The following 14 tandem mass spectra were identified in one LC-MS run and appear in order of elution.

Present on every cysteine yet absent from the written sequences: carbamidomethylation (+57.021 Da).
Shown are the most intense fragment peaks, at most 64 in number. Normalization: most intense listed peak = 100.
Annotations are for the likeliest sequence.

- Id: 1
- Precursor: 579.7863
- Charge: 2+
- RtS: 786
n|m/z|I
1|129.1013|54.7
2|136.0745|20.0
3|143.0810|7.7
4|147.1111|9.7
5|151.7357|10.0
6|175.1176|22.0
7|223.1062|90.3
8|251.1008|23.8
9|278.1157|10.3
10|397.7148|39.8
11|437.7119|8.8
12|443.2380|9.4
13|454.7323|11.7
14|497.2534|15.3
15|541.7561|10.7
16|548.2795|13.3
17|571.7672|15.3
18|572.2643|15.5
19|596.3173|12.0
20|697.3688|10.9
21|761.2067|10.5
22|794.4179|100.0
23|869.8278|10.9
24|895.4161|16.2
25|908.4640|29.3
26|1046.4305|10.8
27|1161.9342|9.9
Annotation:
- 136.0745: Y immonium
- 175.1176: y1
- 223.1062: a2
- 251.1008: b2
- 397.7148: y7^2
- 454.7323: y8^2
- 497.2534: y4
- 596.3173: y5
- 697.3688: y6
- 794.4179: y7
- 908.4640: y8
Best candidate: SYNPTVQGHR
Estimated confidence: secure, 99%
Calculated monoisotopic mass: 1157.5578 Da
Precursor mass error: +0.2 ppm
Bonds covered: 6 of 9

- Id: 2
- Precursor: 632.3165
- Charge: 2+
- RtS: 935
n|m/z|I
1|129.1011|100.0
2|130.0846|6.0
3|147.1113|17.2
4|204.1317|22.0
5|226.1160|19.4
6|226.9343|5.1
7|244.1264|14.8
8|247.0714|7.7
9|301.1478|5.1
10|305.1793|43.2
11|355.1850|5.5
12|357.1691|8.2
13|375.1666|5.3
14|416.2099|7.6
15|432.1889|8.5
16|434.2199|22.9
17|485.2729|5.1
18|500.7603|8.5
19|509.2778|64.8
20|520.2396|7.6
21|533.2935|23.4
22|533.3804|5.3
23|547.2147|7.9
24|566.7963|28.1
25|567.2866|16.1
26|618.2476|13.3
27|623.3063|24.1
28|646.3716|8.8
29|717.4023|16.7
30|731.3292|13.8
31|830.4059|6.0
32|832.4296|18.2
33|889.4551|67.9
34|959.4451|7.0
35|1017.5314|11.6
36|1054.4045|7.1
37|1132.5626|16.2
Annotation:
- 129.1011: y1-H2O
- 130.0846: y1-NH3
- 147.1113: y1
- 305.1793: y3
- 416.2099: y4-H2O
- 432.1889: b4
- 434.2199: y4
- 547.2147: b5
- 623.3063: parent-H2O^2
- 717.4023: y7
- 830.4059: b8
- 832.4296: y8
- 959.4451: b9
Best candidate: QAMTDIGLESAK
Estimated confidence: probable, 90%
Calculated monoisotopic mass: 1262.6177 Da
Precursor mass error: +0.6 ppm
Bonds covered: 5 of 11

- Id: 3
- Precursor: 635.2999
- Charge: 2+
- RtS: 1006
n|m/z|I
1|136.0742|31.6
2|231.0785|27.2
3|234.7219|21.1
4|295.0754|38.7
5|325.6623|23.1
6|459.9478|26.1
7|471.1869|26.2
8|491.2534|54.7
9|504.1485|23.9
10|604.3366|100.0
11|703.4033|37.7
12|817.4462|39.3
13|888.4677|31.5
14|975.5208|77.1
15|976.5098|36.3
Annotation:
- 231.0785: b2-CH4SO
- 295.0754: b2
- 491.2534: y5
- 604.3366: y6
- 703.4033: y7
- 817.4462: y8
- 975.5208: y10
Best candidate: M[+15.9949]M[+15.9949]SANVIATSGR
Estimated confidence: probable, 90%
Calculated monoisotopic mass: 1268.5853 Da
Precursor mass error: -0.0 ppm
Bonds covered: 5 of 11

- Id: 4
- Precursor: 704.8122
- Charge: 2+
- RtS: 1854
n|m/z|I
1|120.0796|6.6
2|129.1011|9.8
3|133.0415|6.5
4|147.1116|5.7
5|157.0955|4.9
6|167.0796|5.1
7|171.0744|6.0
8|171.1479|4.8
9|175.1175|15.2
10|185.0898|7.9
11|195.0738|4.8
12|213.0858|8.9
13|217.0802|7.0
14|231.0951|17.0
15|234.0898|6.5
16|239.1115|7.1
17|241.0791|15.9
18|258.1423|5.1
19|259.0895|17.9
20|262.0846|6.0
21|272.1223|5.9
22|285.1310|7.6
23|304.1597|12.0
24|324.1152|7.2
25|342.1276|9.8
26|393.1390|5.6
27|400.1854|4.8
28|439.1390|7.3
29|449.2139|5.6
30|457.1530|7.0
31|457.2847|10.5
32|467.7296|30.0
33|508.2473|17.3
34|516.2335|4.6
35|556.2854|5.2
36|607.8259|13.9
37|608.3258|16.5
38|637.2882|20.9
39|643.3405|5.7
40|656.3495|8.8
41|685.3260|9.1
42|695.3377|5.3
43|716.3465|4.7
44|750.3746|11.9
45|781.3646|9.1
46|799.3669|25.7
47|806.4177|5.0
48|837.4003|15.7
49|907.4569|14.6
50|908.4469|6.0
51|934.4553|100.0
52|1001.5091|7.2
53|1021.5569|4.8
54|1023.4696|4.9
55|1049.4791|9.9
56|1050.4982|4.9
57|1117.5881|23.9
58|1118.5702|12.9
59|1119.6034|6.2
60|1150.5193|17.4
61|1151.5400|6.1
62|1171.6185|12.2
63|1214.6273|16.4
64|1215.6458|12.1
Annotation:
- 120.0796: F immonium
- 157.0955: int PS-CO
- 167.0796: int PS-H2O
- 175.1175: y1
- 185.0898: int PS
- 213.0858: int DP
- 217.0802: int TD
- 231.0951: a2
- 241.0791: b2-H2O
- 259.0895: b2
- 304.1597: y2
- 342.1276: b3-H2O
- 457.1530: b4-H2O
- 467.7296: y8^2
- 508.2473: y4
- 516.2335: y9-H2O^2
- 637.2882: y5
- 750.3746: y6
- 837.4003: y7
- 934.4553: y8
- 1049.4791: y9
- 1150.5193: y10
Best candidate: EETDPSLEGFER
Estimated confidence: secure, 99%
Calculated monoisotopic mass: 1407.6154 Da
Precursor mass error: -3.9 ppm
Bonds covered: 9 of 11

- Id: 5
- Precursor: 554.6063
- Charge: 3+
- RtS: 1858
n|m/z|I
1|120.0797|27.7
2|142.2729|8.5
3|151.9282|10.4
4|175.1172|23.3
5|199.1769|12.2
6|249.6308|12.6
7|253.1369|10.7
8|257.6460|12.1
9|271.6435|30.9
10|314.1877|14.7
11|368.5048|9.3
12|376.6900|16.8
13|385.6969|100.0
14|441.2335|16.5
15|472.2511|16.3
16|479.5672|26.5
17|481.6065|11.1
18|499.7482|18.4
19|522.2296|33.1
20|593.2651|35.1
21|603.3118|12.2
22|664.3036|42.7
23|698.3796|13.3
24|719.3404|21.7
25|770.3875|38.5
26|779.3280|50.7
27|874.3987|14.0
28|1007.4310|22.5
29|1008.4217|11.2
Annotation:
- 120.0797: F immonium
- 175.1172: y1
- 271.6435: b4^2
- 376.6900: b6-H2O^2
- 385.6969: b6^2
- 441.2335: b3
- 499.7482: b8^2
- 522.2296: y4
- 593.2651: y5
- 664.3036: y6
- 770.3875: b6
- 779.3280: y7
- 874.3987: y8-H2O
- 1007.4310: y9
Best candidate: RFHTLDIDAASEMR
Estimated confidence: secure, 99%
Calculated monoisotopic mass: 1660.7991 Da
Precursor mass error: -1.2 ppm
Bonds covered: 9 of 13

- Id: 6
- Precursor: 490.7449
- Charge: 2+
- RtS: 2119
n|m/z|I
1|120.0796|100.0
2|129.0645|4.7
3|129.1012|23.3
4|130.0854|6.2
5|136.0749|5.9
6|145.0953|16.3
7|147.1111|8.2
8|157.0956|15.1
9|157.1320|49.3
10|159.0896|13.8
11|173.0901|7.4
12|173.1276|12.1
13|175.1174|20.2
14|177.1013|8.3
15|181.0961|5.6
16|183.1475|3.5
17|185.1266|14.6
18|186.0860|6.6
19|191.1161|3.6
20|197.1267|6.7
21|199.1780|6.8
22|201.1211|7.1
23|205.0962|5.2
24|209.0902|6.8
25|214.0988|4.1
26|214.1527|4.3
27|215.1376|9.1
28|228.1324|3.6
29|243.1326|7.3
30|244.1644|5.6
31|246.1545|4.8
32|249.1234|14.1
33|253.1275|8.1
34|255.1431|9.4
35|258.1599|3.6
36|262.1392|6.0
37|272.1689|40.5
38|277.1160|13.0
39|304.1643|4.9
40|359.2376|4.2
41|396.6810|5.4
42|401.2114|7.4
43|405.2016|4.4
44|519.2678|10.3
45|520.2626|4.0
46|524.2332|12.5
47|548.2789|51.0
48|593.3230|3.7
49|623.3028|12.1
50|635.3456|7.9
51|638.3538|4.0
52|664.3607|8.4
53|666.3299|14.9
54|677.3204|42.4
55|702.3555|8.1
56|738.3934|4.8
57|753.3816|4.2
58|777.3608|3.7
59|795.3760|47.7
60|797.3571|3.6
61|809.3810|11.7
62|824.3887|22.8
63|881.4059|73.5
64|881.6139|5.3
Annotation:
- 120.0796: F immonium
- 129.1012: a2
- 157.0956: b2
- 175.1174: y1
- 177.1013: int GF-CO
- 205.0962: int GF
- 249.1234: int FE-CO
- 255.1431: y2-NH3
- 272.1689: y2
- 277.1160: int FE
- 304.1643: b3
- 401.2114: y3
- 548.2789: y4
- 677.3204: y5
- 824.3887: y6
- 881.4059: y7
Best candidate: VGFEFEPR
Estimated confidence: secure, 99%
Calculated monoisotopic mass: 979.4763 Da
Precursor mass error: -1.1 ppm
Bonds covered: 7 of 7

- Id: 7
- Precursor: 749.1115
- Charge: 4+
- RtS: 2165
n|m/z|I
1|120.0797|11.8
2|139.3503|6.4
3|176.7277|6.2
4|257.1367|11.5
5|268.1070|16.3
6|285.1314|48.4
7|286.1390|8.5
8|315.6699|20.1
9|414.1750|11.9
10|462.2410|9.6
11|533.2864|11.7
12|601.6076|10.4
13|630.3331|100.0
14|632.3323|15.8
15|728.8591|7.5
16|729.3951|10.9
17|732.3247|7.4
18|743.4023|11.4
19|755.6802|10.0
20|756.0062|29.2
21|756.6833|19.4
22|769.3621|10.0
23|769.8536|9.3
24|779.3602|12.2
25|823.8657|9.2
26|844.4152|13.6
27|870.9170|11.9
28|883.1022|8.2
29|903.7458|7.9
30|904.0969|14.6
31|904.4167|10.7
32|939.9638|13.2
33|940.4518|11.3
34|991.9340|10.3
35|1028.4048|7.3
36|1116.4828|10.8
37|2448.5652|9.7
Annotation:
- 120.0797: F immonium
- 257.1367: a2
- 285.1314: b2
- 315.6699: y6^2
- 414.1750: b3
- 462.2410: y4
- 533.2864: y5
- 601.6076: b17^3
- 630.3331: y6
- 728.8591: y14^2
- 729.3951: y7
- 755.6802: b21^3
- 769.3621: b14^2
- 844.4152: y8
- 870.9170: y17^2
- 903.7458: y26^3
- 940.4518: b27^3
- 1116.4828: b10
Best candidate: FHEAQDGFAIHGINHAGVTM[+15.9949]DVPAMVGR
Estimated confidence: probable, 90%
Calculated monoisotopic mass: 2992.4072 Da
Precursor mass error: +3.2 ppm
Bonds covered: 12 of 27

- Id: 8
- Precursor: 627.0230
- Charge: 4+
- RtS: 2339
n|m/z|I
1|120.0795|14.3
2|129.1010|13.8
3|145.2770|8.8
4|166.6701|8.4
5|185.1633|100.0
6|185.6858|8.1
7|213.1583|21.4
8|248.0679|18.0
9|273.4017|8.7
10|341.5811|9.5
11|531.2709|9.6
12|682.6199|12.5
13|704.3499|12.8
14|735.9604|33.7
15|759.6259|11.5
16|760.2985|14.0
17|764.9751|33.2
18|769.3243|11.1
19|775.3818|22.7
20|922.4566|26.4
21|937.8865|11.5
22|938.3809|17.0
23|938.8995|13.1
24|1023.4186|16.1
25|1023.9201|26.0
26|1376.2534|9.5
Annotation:
- 120.0795: F immonium
- 185.1633: a2
- 213.1583: b2
- 248.0679: int SC
- 682.6199: y19^3
- 704.3499: y6
- 735.9604: y20^3
- 760.2985: y13-NH3^2
- 764.9751: y21^3
- 775.3818: y7
- 922.4566: y8
- 937.8865: y17^2
- 938.3809: y17^2 13C
- 1023.4186: y19^2
- 1023.9201: y19^2 13C
Best candidate: VISCGNGGSHCDAMHFAEELTGR
Estimated confidence: probable, 90%
Calculated monoisotopic mass: 2504.0631 Da
Precursor mass error: -0.1 ppm
Bonds covered: 7 of 22

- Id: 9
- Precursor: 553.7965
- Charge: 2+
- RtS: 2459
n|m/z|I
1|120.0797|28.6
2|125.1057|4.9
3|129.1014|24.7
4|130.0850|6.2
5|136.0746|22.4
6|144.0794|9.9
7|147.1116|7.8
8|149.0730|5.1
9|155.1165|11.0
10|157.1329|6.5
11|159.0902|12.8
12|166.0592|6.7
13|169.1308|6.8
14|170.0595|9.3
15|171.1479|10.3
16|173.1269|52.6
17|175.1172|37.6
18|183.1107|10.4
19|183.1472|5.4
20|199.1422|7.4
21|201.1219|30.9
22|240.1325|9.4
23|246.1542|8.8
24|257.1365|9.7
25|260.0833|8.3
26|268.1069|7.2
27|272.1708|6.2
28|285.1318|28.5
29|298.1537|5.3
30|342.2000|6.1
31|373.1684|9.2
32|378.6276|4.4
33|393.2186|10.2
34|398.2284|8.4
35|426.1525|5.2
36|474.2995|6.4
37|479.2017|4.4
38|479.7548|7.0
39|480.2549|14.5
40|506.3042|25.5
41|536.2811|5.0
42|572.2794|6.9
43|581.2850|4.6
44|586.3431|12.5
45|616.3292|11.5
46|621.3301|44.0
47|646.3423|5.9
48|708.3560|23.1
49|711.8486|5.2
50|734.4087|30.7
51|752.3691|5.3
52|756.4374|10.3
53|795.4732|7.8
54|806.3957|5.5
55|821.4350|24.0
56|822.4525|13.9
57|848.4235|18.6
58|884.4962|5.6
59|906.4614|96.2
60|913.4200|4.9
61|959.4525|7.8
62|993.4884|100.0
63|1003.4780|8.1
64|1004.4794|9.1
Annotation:
- 120.0797: F immonium
- 173.1269: a2
- 175.1172: y1
- 183.1107: b2-H2O
- 201.1219: b2
- 240.1325: b3-H2O
- 246.1542: y2
- 260.0833: int SGD
- 342.2000: int IDL
- 373.1684: b4
- 393.2186: y3
- 506.3042: y4
- 621.3301: y5
- 734.4087: y6
- 906.4614: y8
- 993.4884: y9
Best candidate: LSGDIDLFAR
Estimated confidence: secure, 99%
Calculated monoisotopic mass: 1105.5768 Da
Precursor mass error: +1.5 ppm
Bonds covered: 8 of 9

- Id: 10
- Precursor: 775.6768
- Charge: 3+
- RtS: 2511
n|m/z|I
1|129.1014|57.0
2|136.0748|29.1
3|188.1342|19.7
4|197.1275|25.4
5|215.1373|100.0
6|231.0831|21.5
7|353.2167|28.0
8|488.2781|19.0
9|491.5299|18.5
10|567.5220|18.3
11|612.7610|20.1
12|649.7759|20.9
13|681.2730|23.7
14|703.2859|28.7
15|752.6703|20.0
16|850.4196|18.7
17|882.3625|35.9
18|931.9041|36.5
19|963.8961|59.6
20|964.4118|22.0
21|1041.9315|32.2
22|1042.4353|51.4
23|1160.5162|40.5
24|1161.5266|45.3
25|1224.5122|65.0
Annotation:
- 136.0748: Y immonium
- 215.1373: a2
- 488.2781: y4
- 612.7610: y10^2
- 882.3625: y14^2
- 963.8961: y15^2
- 1041.9315: y17^2
- 1042.4353: y17^2 13C
- 1160.5162: y10-CH4SO
- 1161.5266: y10-CH4SO 13C
- 1224.5122: y10
Best candidate: EIGVYCELHPFDM[+15.9949]DDEAIR
Estimated confidence: probable, 90%
Calculated monoisotopic mass: 2324.0089 Da
Precursor mass error: -0.2 ppm
Bonds covered: 5 of 18

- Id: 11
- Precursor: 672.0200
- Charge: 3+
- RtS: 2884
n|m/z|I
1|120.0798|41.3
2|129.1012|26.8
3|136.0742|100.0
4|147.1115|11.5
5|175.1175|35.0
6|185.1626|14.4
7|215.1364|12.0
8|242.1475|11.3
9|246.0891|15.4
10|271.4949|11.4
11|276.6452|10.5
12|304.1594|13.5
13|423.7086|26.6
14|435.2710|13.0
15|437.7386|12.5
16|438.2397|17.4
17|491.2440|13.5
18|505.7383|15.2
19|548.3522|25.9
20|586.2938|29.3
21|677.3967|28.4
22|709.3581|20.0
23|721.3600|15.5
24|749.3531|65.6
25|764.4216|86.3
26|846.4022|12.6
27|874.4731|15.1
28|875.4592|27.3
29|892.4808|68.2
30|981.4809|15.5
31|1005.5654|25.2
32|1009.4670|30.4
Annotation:
- 120.0798: F immonium
- 136.0742: Y immonium
- 175.1175: y1
- 242.1475: int LQ
- 423.7086: b7^2
- 435.2710: y3
- 437.7386: y7-H2O^2
- 438.2397: y7-NH3^2
- 548.3522: y4
- 586.2938: b5
- 677.3967: y5
- 721.3600: a6
- 749.3531: b6
- 764.4216: y6
- 846.4022: b7
- 874.4731: y7-H2O
- 875.4592: y14^2
- 892.4808: y7
- 981.4809: a8
- 1005.5654: y8
- 1009.4670: b8
Best candidate: YTHALYPYLQSELFIR
Estimated confidence: secure, 99%
Calculated monoisotopic mass: 2013.0360 Da
Precursor mass error: +1.1 ppm
Bonds covered: 11 of 15

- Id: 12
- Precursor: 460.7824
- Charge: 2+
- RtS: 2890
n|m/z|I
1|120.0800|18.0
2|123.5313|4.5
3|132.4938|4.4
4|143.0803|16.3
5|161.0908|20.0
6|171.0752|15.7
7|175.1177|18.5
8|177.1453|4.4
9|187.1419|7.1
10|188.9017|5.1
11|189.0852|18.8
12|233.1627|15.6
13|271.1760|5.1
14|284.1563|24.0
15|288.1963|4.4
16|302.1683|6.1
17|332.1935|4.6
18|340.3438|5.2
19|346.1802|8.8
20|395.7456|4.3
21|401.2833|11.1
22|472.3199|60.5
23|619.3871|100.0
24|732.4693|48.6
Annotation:
- 120.0800: F immonium
- 161.0908: a2
- 171.0752: b2-H2O
- 175.1177: y1
- 189.0852: b2
- 271.1760: y2-NH3
- 284.1563: b3-H2O
- 302.1683: b3
- 332.1935: int LFA
- 401.2833: y3
- 472.3199: y4
- 619.3871: y5
- 732.4693: y6
Best candidate: STLFALLR
Estimated confidence: secure, 99%
Calculated monoisotopic mass: 919.5491 Da
Precursor mass error: +1.2 ppm
Bonds covered: 5 of 7

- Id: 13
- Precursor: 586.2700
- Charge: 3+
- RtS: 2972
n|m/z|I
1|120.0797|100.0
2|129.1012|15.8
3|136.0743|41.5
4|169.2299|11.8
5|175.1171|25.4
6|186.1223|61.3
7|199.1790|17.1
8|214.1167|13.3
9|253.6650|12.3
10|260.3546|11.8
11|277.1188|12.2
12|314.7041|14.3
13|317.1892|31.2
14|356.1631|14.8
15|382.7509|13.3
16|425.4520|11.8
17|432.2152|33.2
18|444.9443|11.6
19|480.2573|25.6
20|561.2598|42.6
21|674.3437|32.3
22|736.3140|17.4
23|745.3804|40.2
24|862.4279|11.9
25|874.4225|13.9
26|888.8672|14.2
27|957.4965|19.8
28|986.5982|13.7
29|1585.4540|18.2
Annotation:
- 120.0797: F immonium
- 136.0743: Y immonium
- 175.1171: y1
- 277.1188: int FE
- 317.1892: y3
- 432.2152: y4
- 561.2598: y5
- 674.3437: y6
- 736.3140: b7
- 745.3804: y7
- 874.4225: y8
Best candidate: ANQAMGYFEALEDAAR
Estimated confidence: secure, 99%
Calculated monoisotopic mass: 1755.7886 Da
Precursor mass error: -0.3 ppm
Bonds covered: 8 of 15

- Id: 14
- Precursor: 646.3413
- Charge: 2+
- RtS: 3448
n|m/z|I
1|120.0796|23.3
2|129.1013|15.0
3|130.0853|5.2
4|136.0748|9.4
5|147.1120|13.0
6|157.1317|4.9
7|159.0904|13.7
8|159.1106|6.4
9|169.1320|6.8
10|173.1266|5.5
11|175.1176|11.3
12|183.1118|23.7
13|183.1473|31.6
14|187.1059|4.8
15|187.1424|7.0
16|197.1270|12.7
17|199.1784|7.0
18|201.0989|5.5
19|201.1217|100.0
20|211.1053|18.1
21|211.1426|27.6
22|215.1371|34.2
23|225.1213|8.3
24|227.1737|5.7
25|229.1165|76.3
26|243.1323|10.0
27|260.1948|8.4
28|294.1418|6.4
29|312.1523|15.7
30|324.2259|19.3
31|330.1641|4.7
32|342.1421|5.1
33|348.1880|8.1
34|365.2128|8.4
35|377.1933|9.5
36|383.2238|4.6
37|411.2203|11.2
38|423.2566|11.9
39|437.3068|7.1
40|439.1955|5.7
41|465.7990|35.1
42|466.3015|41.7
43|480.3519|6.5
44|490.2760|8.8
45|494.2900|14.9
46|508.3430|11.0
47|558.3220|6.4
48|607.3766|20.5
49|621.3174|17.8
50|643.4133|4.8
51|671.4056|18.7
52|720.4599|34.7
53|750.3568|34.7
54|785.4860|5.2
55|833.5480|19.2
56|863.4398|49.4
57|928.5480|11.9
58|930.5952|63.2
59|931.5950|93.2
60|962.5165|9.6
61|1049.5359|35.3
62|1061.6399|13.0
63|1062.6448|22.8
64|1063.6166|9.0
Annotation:
- 175.1176: y1
- 215.1371: a2
- 225.1213: b2-H2O
- 243.1323: b2
- 312.1523: b3-H2O
- 330.1641: b3
- 377.1933: y3
- 411.2203: b4-H2O
- 490.2760: y4
- 621.3174: y5
- 750.3568: y6
- 863.4398: y7
- 962.5165: y8
- 1049.5359: y9
Best candidate: ELSVLEMLMAR
Estimated confidence: secure, 99%
Calculated monoisotopic mass: 1290.6676 Da
Precursor mass error: +0.4 ppm
Bonds covered: 8 of 10

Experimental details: Protein digestion was performed with trypsin. Mass spectrometer Orbitrap Exploris 480, fragmentation HCD.